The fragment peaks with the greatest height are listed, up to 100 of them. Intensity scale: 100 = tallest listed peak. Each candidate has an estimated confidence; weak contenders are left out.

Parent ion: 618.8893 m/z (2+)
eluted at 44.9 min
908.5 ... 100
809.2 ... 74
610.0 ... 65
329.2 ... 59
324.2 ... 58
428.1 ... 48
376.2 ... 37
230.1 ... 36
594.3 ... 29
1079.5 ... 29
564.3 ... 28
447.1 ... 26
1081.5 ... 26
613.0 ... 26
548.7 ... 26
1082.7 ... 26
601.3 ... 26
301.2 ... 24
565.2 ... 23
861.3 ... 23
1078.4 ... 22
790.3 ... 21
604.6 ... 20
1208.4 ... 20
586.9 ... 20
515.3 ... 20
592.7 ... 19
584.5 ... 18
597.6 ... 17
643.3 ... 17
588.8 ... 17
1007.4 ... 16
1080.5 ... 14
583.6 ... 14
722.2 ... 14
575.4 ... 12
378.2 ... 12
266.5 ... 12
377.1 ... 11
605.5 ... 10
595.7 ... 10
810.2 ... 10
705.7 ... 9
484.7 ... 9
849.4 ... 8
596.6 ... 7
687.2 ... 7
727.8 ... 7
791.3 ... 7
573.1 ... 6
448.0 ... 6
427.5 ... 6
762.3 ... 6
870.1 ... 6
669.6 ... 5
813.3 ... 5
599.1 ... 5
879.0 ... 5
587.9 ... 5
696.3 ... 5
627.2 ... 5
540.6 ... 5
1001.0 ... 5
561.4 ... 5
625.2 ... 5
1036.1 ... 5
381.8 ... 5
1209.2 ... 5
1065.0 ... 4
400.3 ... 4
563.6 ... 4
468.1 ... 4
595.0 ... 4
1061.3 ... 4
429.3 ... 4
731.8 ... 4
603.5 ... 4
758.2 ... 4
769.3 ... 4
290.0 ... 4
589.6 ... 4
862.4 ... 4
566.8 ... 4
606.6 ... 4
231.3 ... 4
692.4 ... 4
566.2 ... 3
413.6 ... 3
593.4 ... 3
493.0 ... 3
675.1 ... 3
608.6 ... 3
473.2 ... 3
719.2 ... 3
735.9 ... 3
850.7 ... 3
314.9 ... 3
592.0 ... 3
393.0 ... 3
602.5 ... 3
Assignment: (tmt)-VVSQFAK(tmt)
Probability correct: 0.99
Bonds covered: 6 of 6 | Source protein: Mitochondrial intermediate peptidase (Mipep, A6H611)
Peak labels: 301.2 a1; 329.2 b1; 376.2 y1; 377.1 y1 M+1; 400.3 a2; 428.1 b2; 447.1 y2; 448.0 y2 M+1; 515.3 b3; 594.3 y3; 610.0 p-H2O++; 625.2 b4-H2O; 643.3 b4; 722.2 y4; 790.3 b5; 809.2 y5; 810.2 y5 M+1; 861.3 b6; 862.4 b6 M+1; 908.5 y6

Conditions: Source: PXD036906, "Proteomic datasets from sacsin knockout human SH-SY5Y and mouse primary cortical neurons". Organism of origin: Mus musculus. Peptides were produced with trypsin as the protease. Spectra were acquired by CID fragmentation. The fragment scans are low resolution (about ±0.5 m/z).